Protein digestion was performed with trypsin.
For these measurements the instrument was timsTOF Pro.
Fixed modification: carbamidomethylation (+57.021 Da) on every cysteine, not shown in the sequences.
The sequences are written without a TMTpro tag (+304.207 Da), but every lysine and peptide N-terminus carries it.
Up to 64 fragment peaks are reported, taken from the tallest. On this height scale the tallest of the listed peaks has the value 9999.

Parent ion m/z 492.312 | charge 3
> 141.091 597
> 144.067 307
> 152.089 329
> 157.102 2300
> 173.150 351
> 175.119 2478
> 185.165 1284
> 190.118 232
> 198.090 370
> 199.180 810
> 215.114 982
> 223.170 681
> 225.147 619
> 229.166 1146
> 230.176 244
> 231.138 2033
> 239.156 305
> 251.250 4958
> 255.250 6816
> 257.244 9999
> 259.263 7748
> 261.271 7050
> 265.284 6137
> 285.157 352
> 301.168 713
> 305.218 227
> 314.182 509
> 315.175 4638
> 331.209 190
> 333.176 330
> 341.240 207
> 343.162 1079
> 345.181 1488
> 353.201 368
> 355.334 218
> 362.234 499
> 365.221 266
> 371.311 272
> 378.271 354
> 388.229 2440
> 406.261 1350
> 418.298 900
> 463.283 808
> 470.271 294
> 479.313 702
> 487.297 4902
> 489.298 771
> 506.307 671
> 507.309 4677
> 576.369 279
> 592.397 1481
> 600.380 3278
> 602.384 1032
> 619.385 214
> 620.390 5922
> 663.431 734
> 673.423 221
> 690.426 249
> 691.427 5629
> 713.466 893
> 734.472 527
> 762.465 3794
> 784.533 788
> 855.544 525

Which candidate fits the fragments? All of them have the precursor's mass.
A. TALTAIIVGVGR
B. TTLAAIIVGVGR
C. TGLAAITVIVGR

TTLAAIIVGVGR (B).

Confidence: secure, 99%
Peak identities: 620.390: b3; 691.427: b4; 487.297: y5; 507.309: b2; 762.465: b5; 600.380: y6; 175.119: y1; 388.229: y4; 592.397: a3; 406.261: b1; 602.384: b3-H2O; 215.114: y2-NH3; 713.466: y7; 489.298: b2-H2O; 663.431: a4; 479.313: a2; 734.472: a5; 855.544: y9; 314.182: y3-NH3; 378.271: a1; 470.271: y5-NH3; 673.423: b4-H2O; 331.209: y3